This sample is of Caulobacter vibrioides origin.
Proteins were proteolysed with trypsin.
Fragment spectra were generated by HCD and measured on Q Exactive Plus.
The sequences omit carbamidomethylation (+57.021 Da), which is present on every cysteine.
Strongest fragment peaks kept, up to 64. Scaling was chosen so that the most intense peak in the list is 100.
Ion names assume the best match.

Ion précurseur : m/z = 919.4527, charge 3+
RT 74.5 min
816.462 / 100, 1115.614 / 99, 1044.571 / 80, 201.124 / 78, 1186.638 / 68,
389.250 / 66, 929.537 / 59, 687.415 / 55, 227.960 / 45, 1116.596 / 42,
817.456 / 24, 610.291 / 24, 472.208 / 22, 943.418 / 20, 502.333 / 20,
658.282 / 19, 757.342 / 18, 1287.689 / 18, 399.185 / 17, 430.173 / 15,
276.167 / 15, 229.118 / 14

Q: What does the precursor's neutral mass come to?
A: A neutral mass of 2755.336 Da follows from (m/z − 1.00728) × 3.

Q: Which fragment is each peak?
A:
- 201.124: a(2)
- 229.118: b(2)
- 276.167: y(2)
- 389.250: y(3)
- 399.185: internal PVSD
- 430.173: internal N[Deamidated]GAW
- 472.208: b(5)
- 502.333: y(4)
- 658.282: b(6)
- 687.415: y(6)
- 757.342: b(7)
- 816.462: y(7)
- 929.537: y(8)
- 943.418: b(9)
- 1044.571: y(9)
- 1115.614: y(10)
- 1186.638: y(11)
- 1287.689: y(12)

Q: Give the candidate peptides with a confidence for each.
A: DIN[Deamidated]GAWVDAPVSDQTAADIENAILTR
Confidence: fairly confident, 95%

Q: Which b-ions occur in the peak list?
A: b2, b5, b6, b7 and b9.

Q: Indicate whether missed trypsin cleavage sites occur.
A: None were missed.

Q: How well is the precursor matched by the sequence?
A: The calculated m/z equals 919.4506; accordingly, the error equals +2.2 ppm.

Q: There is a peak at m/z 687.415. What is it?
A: The ion at m/z 687.415 is y(6), corresponding to the last 6 residues (NAILTR), charge 1+.